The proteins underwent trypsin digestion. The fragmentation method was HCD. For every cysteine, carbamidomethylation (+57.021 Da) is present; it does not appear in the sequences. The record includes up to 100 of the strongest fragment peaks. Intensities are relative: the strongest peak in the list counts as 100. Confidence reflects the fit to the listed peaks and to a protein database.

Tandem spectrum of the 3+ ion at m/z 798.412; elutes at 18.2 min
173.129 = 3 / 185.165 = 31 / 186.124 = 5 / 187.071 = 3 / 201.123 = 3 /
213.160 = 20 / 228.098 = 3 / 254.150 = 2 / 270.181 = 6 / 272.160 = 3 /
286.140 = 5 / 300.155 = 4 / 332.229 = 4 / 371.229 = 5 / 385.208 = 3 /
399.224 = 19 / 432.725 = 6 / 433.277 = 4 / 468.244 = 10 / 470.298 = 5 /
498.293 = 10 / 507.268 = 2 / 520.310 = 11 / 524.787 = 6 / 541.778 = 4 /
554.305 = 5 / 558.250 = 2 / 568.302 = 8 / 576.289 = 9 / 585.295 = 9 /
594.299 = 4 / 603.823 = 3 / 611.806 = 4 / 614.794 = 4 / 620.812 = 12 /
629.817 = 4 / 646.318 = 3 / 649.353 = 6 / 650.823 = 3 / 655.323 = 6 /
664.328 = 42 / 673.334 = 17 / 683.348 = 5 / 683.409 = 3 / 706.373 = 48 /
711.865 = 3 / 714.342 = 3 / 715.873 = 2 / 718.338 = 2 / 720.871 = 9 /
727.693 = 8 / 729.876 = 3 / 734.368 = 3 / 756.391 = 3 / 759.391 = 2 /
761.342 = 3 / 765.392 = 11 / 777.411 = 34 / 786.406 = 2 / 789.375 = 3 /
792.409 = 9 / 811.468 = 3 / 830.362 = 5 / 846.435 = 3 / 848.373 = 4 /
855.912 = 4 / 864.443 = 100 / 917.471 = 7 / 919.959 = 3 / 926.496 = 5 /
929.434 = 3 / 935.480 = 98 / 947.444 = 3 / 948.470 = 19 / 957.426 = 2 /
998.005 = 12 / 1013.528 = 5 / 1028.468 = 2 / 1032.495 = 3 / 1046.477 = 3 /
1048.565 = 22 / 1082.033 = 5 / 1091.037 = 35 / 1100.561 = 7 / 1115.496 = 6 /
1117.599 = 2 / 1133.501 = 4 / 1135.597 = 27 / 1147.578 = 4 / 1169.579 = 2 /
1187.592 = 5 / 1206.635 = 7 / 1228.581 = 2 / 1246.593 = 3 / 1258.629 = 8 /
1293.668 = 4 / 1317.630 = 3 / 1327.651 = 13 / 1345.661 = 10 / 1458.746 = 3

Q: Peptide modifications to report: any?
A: None to report.

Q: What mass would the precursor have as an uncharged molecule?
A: 2392.214 Da, the result of (m/z minus 1.00728) times 3.

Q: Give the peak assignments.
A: {"y3": 332.23, "y4": 433.28, "y5": 520.31, "y6": 649.35, "y7": 706.37, "y8": 777.41, "y9": 864.44, "y9++": 432.73, "y10": 935.48, "y10++": 468.24, "y11": 1048.57, "y11++": 524.79, "y12": 1135.60, "y12++": 568.30, "y13": 1206.64, "y13++": 603.82, "y14": 1293.67, "y16++": 734.37, "y18++": 855.91, "y19++": 919.96, "y20++": 948.47, "y21++": 998.01, "y23++": 1091.04, "y23+++": 727.69, "y24++": 1147.58, "b2": 213.16, "b3": 270.18, "b4": 399.22, "b5": 498.29, "b7": 683.41, "b8": 811.47, "b9": 926.50, "b10": 1013.53, "b10++": 507.27, "b11": 1100.56, "b12": 1187.59, "b12++": 594.30, "b13": 1258.63, "b13++": 629.82, "b14": 1345.66, "b14++": 673.33, "b15": 1458.75, "b15++": 729.88, "b16++": 765.39, "y9-H2O": 846.44, "y10-H2O": 917.47, "y23-H2O++": 1082.03, "b11-H2O++": 541.78, "b12-H2O": 1169.58, "b12-H2O++": 585.30, "b13-H2O++": 620.81, "b14-H2O": 1327.65, "b14-H2O++": 664.33, "b15-H2O++": 720.87, "b16-H2O++": 756.39, "a2": 185.17, "a4": 371.23, "a5": 470.30, "precursor-H2O+++": 792.41, "SL-CO internal": 173.13, "GK internal": 186.12, "GE internal": 187.07, "SL internal": 201.12, "ASL-H2O internal": 254.15, "ASL internal": 272.16, "GEV internal": 286.14, "LGE internal": 300.16}

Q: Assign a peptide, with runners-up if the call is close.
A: VLGEVGKQDSSSASLASAGESTGKK
Estimated confidence: 0.99